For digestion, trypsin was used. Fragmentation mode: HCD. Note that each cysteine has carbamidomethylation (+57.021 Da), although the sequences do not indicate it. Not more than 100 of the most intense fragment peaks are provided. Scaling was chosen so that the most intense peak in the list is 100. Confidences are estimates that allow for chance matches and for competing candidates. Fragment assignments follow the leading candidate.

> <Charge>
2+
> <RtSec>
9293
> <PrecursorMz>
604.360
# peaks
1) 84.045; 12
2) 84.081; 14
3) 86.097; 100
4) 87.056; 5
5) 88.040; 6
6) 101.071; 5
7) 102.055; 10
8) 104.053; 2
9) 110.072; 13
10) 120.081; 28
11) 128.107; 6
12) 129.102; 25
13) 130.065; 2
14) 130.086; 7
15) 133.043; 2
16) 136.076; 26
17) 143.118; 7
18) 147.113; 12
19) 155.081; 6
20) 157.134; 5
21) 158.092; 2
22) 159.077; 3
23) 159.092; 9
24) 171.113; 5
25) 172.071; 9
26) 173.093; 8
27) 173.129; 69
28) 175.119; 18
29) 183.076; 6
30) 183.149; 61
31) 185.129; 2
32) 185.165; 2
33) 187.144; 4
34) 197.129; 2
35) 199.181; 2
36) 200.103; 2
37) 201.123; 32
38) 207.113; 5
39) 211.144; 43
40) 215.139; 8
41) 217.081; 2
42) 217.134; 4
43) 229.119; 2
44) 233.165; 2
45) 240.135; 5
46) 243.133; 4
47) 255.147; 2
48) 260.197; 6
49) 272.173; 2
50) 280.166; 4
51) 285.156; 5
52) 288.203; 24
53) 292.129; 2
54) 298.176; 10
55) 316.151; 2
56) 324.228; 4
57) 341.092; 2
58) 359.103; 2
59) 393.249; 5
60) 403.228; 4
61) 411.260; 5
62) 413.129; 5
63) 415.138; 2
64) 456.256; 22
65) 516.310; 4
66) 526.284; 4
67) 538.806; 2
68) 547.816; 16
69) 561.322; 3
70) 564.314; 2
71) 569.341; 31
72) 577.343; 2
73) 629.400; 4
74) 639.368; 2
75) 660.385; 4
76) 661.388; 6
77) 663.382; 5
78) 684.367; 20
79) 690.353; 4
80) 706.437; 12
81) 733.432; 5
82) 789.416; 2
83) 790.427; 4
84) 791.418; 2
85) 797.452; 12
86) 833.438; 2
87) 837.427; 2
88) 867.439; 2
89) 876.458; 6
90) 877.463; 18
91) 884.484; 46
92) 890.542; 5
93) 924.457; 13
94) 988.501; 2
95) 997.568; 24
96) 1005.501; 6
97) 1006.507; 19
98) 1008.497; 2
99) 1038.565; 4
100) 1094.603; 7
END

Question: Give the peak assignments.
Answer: 175.119 [y1 +R], 272.173 [y2 +P], 456.256 [y4 +PS], 569.341 [y5 +L], 684.367 [y6 +D], 797.452 [y7 +L], 884.484 [y8 +S], 997.568 [y9 +L], 547.816 [y10++ +P], 211.144 [b2 +LP], 324.228 [b3 +L], 411.260 [b4 +S], 639.368 [b6 +LD], 158.092 [y1-NH3], 255.147 [y2-NH3], 538.806 [y10-H2O++], 393.249 [b4-H2O], 183.149 [a2], 173.129 [LS-CO internal], 201.123 [LS internal], 229.119 [LD internal], 280.166 [PLS-H2O internal], 298.176 [PLS internal], 316.151 [SLD internal], 526.284 [PLSLD internal], 86.097 [imm(L/I)], 88.040 [imm(D)]

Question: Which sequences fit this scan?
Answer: LPLSLDLPSPR
ID confidence: firm

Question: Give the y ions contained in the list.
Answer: y1, y2, y4, y5, y6, y7, y8, y9 and y10.